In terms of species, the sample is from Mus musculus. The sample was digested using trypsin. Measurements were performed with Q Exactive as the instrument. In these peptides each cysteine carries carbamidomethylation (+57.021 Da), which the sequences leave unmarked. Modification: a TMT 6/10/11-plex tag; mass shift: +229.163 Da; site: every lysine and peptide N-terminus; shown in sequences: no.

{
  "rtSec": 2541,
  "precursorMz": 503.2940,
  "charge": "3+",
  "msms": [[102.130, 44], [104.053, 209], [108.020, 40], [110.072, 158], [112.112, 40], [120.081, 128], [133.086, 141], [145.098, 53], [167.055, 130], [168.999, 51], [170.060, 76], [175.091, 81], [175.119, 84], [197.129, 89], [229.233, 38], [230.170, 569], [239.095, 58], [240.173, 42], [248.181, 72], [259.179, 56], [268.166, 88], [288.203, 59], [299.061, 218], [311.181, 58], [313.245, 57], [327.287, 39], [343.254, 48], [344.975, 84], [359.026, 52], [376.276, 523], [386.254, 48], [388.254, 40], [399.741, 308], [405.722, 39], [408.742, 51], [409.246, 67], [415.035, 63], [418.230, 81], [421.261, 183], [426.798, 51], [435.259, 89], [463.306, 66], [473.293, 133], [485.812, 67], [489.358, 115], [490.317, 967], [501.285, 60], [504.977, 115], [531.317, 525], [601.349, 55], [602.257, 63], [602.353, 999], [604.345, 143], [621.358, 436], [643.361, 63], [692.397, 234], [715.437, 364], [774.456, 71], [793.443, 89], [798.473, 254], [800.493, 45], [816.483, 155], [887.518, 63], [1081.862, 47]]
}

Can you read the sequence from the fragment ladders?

Precursor neutral mass is 1506.860 Da (m/z 503.2940, charge state 3+).

y ions in order from the C-terminus, measured from water plus a proton (19.018):
y1 376.276: +357.258 = K(+229.16)
y2 490.317: +114.041 = N
y3 621.358: +131.041 = M
y4 692.397: +71.039 = A
y5 793.443: +101.046 = T
From: last y ion; to: whole peptide (MH+); difference: 714.42 = a stretch that the mass alone does not identify

b ions: N-terminus first, starting mass one proton (1.007):
b2 418.230: +417.223 = a gap that fits G + M, or S + T, after taking off the terminal +229.16 (order open)
b3 531.317: +113.087 = L/I
b4 602.353: +71.036 = A
b5 715.437: +113.084 = L/I
b6 816.483: +101.046 = T
b7 887.518: +71.035 = A
MH+ less water exceeds the last b ion by 602.34, corresponding to a stretch that the mass alone does not identify

That gives <gap 417.223>LALTAMNK; these steps do not settle the rest. L = Leu or Ile.

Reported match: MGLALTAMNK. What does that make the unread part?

Gap 417.223 -> [TMT6plex]-MG (417.225)
Whole peptide: calculated 1506.867 Da, measured 1506.860.

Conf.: almost certain
Peak labels: 104.053 -> Imm-M; 230.170 -> whole tag; 311.181 -> y3++; 376.276 -> y1; 418.230 -> b2; 473.293 -> y2-NH3; 490.317 -> y2; 531.317 -> b3; 602.353 -> b4; 621.358 -> y3; 692.397 -> y4; 715.437 -> b5; 793.443 -> y5; 798.473 -> b6-H2O; 816.483 -> b6; 887.518 -> b7